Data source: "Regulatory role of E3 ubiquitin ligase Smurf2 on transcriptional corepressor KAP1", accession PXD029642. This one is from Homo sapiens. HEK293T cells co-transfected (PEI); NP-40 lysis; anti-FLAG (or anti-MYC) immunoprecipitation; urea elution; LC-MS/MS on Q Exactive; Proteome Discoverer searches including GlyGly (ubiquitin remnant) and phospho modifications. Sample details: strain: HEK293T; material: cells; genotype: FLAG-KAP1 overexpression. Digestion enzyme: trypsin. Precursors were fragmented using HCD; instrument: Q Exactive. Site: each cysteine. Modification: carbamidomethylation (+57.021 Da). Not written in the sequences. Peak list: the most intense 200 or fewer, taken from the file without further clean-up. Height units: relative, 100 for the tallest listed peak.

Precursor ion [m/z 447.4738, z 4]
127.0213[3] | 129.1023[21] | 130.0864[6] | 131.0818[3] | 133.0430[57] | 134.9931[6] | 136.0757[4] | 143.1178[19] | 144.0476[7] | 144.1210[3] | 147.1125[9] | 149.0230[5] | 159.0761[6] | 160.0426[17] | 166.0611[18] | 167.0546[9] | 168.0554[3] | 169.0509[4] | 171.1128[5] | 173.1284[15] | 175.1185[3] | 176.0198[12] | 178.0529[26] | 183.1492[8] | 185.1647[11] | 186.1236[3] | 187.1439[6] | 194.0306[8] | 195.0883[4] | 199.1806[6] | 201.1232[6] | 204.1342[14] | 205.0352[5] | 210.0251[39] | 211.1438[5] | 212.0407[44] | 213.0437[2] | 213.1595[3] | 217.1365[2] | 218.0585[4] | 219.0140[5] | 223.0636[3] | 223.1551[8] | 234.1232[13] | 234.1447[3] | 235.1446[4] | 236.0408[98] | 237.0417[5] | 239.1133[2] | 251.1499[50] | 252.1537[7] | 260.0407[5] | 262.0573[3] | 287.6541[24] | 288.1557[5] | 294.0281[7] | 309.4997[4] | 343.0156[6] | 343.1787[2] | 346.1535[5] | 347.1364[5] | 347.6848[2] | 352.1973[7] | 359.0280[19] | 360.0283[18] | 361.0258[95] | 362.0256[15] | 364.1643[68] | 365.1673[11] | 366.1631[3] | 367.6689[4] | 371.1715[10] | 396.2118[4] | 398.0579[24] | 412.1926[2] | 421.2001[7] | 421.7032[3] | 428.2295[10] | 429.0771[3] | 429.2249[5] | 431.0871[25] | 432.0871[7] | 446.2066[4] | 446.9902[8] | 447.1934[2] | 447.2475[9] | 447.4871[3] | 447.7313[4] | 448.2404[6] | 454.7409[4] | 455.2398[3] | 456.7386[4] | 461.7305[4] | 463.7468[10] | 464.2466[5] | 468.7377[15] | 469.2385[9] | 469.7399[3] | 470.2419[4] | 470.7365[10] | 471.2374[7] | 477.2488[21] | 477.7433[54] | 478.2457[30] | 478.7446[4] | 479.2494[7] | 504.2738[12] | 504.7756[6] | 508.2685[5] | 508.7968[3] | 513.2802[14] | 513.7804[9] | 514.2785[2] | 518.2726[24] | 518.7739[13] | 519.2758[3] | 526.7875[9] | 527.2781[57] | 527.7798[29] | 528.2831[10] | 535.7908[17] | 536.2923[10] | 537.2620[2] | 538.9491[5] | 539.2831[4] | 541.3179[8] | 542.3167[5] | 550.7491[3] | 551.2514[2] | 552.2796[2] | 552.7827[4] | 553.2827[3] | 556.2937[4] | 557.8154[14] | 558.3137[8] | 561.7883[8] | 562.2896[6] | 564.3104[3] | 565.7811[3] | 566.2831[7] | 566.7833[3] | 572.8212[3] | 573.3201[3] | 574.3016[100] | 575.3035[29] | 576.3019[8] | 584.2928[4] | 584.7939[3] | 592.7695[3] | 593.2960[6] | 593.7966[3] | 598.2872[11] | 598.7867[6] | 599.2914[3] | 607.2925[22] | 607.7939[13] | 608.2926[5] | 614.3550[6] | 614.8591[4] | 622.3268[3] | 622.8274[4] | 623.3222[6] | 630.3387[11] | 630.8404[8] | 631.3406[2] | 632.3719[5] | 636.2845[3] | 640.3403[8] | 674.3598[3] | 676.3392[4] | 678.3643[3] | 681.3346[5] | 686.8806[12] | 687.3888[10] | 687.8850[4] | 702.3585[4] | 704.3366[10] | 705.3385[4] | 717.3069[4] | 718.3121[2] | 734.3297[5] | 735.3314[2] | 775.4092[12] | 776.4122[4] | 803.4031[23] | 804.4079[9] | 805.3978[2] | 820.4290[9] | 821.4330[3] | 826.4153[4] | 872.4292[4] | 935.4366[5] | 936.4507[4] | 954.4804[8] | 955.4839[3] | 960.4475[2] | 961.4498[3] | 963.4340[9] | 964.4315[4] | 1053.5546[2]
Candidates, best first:
  IHTGERPYVCPLCGK	99%
Modified residues: only the fixed ones | Calculated mass: 1785.8654 Da | Precursor mass error: +0.4 ppm | Explained intensity: 40% | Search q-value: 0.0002 | Protein match: Zinc finger protein 250 (ZNF250, P15622) | Position in protein: 304-318 | Neutral mass: 1785.866 Da
Explained peaks:
- y1-H2O, 129.1023
- y1-NH3, 130.0864
- Imm-C(cam), 133.0430
- Imm-Y, 136.0757
- y1, 147.1125
- y2-H2O, 186.1236
- y2, 204.1342
- a2, 223.1551
- b2, 251.1499
- b2 13C, 252.1537
- y5 2+, 287.6541
- y5 2+ 13C, 288.1557
- y3-H2O, 346.1535
- y3-NH3, 347.1364
- b6 2+, 347.6848
- b3, 352.1973
- y3, 364.1643
- y3 13C, 365.1673
- y6 2+, 367.6689
- int CPL, 371.1715
- b7 2+, 396.2118
- b8-H2O 2+, 468.7377
- b8-H2O 2+ 13C, 469.2385
- b8-H2O 2+ 13C2, 469.7399
- int VCPL, 470.2419
- y4, 477.2488
- b8 2+, 477.7433
- b8 2+ 13C, 478.2457
- b8 2+ 13C2, 478.7446
- b9-H2O 2+, 518.2726
- b9-H2O 2+ 13C, 518.7739
- b9-H2O 2+ 13C2, 519.2758
- b9 2+, 527.2781
- b9 2+ 13C, 527.7798
- b9 2+ 13C2, 528.2831
- y5, 574.3016
- y5 13C, 575.3035
- y5 13C2, 576.3019
- b10-H2O 2+, 598.2872
- b10-H2O 2+ 13C, 598.7867
- b10-H2O 2+ 13C2, 599.2914
- b10 2+, 607.2925
- b10 2+ 13C, 607.7939
- b10 2+ 13C2, 608.2926
- y6-NH3, 717.3069
- y6-NH3 13C, 718.3121
- y6, 734.3297
- y6 13C, 735.3314
- b8, 954.4804
- b8 13C, 955.4839
- b9, 1053.5546